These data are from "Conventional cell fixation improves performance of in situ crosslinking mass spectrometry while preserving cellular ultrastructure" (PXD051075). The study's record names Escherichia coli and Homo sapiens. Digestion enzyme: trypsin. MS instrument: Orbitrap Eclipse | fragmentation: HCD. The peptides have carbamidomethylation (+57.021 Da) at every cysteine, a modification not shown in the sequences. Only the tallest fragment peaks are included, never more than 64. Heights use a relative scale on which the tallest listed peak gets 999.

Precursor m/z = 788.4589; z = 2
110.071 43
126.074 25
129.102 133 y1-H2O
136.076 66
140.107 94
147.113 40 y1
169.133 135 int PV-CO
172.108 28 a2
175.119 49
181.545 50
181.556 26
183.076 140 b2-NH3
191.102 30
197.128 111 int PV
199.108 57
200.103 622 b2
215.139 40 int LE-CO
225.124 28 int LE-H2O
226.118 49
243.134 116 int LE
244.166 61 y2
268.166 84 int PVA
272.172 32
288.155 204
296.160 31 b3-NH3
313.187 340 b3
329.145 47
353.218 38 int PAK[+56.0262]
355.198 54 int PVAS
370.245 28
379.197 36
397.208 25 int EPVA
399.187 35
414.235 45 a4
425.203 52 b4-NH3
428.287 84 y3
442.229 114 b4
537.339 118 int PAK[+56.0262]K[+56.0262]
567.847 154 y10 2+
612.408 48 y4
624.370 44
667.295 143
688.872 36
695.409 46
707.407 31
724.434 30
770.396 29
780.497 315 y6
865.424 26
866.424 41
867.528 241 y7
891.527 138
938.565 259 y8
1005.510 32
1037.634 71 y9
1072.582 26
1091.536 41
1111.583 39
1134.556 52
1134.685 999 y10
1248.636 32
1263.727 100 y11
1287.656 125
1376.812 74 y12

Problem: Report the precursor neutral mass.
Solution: 1574.903 Da, calculated as (m/z − 1.00728) × 2.

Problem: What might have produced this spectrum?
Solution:
#1 AQLEPVASPAK[+56.0262]K[+56.0262]PK	0.90

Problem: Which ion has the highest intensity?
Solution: Peak m/z 1134.685 -> y10: the last 10 residues (PVASPAKKPK), charge 1+.

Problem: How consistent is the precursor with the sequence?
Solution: Calc. m/z 788.4589, error 0.0 ppm.

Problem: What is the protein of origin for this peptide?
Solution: Plectin (PLEC, Q15149, Homo sapiens), residues 1428 to 1441.

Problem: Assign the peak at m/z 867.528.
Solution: You are looking at y7 at m/z 867.528, which corresponds to the last 7 residues (SPAKKPK), charge 1+.